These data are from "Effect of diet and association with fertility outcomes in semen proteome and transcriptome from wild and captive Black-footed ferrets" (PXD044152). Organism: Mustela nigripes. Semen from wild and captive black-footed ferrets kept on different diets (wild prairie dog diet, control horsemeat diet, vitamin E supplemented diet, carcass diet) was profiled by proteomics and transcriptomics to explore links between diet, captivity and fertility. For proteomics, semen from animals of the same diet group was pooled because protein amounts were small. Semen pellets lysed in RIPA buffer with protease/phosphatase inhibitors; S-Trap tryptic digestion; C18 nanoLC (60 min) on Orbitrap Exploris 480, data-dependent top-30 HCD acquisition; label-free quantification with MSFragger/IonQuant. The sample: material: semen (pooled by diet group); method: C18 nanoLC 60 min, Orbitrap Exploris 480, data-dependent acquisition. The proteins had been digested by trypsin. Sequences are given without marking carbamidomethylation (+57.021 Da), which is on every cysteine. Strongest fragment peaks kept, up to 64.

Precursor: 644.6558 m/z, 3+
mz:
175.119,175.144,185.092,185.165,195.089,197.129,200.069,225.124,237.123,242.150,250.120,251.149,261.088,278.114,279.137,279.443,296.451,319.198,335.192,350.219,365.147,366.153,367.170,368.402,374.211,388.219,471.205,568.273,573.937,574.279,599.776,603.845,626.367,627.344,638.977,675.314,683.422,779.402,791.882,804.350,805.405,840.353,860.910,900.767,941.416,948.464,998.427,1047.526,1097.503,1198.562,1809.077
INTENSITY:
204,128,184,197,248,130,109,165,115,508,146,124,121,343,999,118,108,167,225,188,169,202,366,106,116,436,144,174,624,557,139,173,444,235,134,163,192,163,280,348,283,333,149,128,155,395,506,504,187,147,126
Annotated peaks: y1 = 175.119; y6 = 675.314; y7 = 804.350; y8 = 941.416; y8^2 = 471.205; y9 = 998.427; y10 = 1097.503; y11 = 1198.562; y11^2 = 599.776; y15^2 = 791.882; y16^3 = 573.937; b3 = 350.219; a2 = 185.165; parent-NH3^3 = 638.977
Leading candidate: VLHGVEVTVGHEQEEGGR
Certainty: probable
Chemical formula: C81H130N26O29
Explained intensity: 27%
Bond coverage: 9 of 17
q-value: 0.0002
Order not fixed by the main ion series: V1-L2, G4-V7, Q13-G17